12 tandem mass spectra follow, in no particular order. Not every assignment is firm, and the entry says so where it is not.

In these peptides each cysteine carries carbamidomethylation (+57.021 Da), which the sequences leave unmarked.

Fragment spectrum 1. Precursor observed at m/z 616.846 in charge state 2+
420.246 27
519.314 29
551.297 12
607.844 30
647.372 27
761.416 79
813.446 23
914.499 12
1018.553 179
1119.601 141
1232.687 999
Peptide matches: {"ITGK[+72.0211]NQVTATK": "85%"}
Peak identities: y4 (420.25); y5 (519.31); y6 (647.37); y7 (761.42); y9 (1018.55); y10 (1119.60); b7 (813.45); b8 (914.50); y10-H2O++ (551.30); precursor-H2O++ (607.84); precursor (1232.69)

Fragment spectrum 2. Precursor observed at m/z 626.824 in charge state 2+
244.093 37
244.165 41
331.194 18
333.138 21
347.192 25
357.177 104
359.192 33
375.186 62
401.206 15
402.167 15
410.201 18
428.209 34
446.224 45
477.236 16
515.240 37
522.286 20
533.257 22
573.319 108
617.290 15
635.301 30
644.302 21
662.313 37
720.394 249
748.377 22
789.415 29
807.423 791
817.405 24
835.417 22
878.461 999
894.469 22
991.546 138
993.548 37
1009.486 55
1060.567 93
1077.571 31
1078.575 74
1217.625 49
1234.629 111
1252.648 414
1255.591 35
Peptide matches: {"SSSIASFK[+86.0368]DPK": "90%"}
Peak identities: y2 (244.17); y3 (359.19); y4 (573.32); y5 (720.39); y6 (807.42); y7 (878.46); y8 (991.55); y9 (1078.58); b4 (375.19); b5 (446.22); b6 (533.26); b9 (1009.49); y6-H2O (789.42); y9-H2O (1060.57); b3-H2O (244.09); b4-H2O (357.18); b5-H2O (428.21); b6-H2O (515.24); b7-H2O (662.31); a4 (347.19); precursor (1252.65); internal FK[+86.0368]D (477.24)

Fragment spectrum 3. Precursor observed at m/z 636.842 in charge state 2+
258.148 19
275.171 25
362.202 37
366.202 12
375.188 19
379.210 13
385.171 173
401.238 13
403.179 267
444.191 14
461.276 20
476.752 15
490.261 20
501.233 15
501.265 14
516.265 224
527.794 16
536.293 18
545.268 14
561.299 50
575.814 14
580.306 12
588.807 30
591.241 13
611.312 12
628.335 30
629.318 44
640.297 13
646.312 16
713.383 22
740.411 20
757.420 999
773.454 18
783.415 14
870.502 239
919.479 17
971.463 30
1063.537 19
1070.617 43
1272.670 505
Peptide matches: {"DSK[+72.0211]LPVAQSQK": "90%"}
Peak identities: y2 (275.17); y3 (362.20); y4 (490.26); y5 (561.30); y7 (757.42); y7++ (379.21); y8 (870.50); y9 (1070.62); b3 (403.18); b4 (516.27); b7 (783.42); y2-NH3 (258.15); b3-H2O (385.17); a3 (375.19); precursor-NH3++ (628.34); precursor (1272.67); internal SK[+72.0211]L (401.24); internal PVAQSQ (611.31)

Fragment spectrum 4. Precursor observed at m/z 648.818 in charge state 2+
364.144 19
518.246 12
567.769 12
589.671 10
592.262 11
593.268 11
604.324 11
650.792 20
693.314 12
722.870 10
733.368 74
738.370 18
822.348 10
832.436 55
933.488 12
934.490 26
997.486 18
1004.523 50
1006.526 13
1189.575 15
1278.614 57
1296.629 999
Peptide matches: {"YEATVEENK[+86.0368]K": "80%", "YEATVEENKK[+86.0368]": "5%"}
Same sequence; the site is what is uncertain.
Peak identities (first sequence): y4 (604.32); y5 (733.37); y6 (832.44); y7 (933.49); y8 (1004.52); b3 (364.14); b6 (693.31); b7 (822.35); precursor (1296.63)

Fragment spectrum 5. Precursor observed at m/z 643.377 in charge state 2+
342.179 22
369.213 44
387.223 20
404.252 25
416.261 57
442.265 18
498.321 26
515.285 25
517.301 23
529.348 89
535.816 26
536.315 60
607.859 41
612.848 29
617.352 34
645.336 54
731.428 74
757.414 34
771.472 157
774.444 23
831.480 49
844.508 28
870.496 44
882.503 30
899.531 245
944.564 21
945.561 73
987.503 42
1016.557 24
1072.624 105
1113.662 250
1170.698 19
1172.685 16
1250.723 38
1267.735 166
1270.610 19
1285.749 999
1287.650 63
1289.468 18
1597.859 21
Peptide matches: {"ATK[+86.0368]QELLQLR": "90%"}
Peak identities: y3 (416.26); y4 (529.35); y6 (771.47); y7 (899.53); y8 (1113.66); y9++ (607.86); b3 (387.22); b4 (515.29); b6 (757.41); b7 (870.50); y7-NH3 (882.50); b3-H2O (369.21); precursor (1285.75)

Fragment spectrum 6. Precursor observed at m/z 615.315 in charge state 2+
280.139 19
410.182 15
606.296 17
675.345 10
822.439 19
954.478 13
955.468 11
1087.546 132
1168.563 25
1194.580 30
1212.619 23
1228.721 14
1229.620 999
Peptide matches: {"AAHESK[+86.0368]MIEK": "35%"}
Peak identities: y8 (1087.55); b3 (280.14); b8 (954.48); precursor-H2O++ (606.30); precursor (1229.62)

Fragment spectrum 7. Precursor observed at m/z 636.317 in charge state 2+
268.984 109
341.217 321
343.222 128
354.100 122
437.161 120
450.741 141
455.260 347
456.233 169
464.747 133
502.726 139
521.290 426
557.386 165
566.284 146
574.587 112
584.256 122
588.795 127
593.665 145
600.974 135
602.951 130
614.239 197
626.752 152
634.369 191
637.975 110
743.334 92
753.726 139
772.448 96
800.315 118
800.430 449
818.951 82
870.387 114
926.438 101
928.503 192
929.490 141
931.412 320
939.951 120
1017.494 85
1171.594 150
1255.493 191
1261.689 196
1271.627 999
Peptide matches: {"DDIQK[+86.0368]MNPPK": "80%"}
Peak identities: y3 (341.22); y4 (455.26); y6 (800.43); y7++ (464.75); y8++ (521.29); b7 (931.41); y7-NH3++ (456.23); precursor (1271.63)

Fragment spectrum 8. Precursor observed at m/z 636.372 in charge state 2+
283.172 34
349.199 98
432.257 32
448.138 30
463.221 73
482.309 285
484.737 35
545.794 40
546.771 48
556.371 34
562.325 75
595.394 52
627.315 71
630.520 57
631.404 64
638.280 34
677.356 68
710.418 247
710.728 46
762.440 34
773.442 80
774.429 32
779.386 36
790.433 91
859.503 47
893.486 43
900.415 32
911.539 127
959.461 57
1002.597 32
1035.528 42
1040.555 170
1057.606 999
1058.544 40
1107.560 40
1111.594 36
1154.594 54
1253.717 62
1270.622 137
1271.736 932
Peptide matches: {"TIFK[+72.0211]DLPLPR": "40%"}
Peak identities: y4 (482.31); y5 (595.39); y6 (710.42); y8 (1057.61); b4 (562.33); b5 (677.36); b6 (790.43); a6 (762.44); precursor (1271.74); internal FK[+72.0211]D (463.22)

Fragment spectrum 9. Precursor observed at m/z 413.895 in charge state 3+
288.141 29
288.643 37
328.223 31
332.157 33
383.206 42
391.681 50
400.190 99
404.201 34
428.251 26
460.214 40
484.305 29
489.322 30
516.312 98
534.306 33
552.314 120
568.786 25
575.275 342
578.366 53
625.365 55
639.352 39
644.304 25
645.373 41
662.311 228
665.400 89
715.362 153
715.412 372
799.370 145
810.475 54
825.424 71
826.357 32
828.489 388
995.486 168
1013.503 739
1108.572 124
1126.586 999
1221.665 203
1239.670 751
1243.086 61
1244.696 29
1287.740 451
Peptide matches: {"ILK[+86.0368]HSPESSR": "85%"}
Peak identities: y5 (575.28); y5++ (288.14); y6 (662.31); y7 (799.37); y7++ (400.19); y8 (1013.50); y9 (1126.59); b4 (578.37); b5 (665.40); y3-NH3 (332.16); y4-H2O (460.21); y6-H2O (644.30); y8-H2O (995.49); y9-H2O (1108.57); precursor (1239.67); internal LK[+86.0368] (328.22); internal LK[+86.0368]HS (552.31)

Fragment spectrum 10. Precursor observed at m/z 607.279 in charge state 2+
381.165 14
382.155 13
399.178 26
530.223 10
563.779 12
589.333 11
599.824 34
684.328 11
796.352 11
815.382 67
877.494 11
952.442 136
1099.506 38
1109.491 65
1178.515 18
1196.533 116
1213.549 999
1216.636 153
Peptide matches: {"NFHMK[+86.0368]CYK": "85%"}
Peak identities: y5 (815.38); y6 (952.44); y7 (1099.51); b3 (399.18); b4 (530.22); b3-H2O (381.17); b3-NH3 (382.16); precursor (1213.55)

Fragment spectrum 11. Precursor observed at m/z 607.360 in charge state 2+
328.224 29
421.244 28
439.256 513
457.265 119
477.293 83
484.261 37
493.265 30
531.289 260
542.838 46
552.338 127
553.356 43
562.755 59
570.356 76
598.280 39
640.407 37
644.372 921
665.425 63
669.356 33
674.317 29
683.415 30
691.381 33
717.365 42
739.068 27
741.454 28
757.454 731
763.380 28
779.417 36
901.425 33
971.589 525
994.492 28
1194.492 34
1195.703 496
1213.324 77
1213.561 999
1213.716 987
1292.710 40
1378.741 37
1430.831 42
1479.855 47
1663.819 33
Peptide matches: {"EIK[+86.0368]ILENLR": "90%"}
Peak identities: y4 (531.29); y5 (644.37); y6 (757.45); y7 (971.59); y8++ (542.84); b3 (457.27); b4 (570.36); y7-H2O++ (477.29); b3-H2O (439.26); b4-H2O (552.34); b5-H2O (665.43); precursor (1213.72); internal IK[+86.0368] (328.22)

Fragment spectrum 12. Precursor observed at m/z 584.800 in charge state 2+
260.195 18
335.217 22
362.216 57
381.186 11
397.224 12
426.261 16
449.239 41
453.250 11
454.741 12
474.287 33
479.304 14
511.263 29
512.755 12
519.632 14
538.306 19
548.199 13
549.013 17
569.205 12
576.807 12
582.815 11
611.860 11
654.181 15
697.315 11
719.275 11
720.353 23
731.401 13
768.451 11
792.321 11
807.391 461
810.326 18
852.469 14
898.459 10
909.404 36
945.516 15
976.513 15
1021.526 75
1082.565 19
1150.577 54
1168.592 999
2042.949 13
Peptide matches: {"FK[+86.0368]SMDDVIK": "90%"}
Peak identities: y2 (260.20); y4 (474.29); y6 (720.35); y7 (807.39); y8 (1021.53); y8++ (511.26); b3 (449.24); b6 (810.33); b7 (909.40); b6-H2O (792.32); precursor (1168.59)

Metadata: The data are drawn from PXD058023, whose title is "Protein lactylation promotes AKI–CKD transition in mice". This sample is of Mus musculus origin. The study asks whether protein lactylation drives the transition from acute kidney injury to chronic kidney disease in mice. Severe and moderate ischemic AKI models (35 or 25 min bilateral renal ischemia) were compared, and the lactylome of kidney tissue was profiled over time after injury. Digest: trypsin. The peptides were measured on timsTOF Pro. Fragment m/z values are singly charged equivalents where a charge could be assigned, and as recorded otherwise.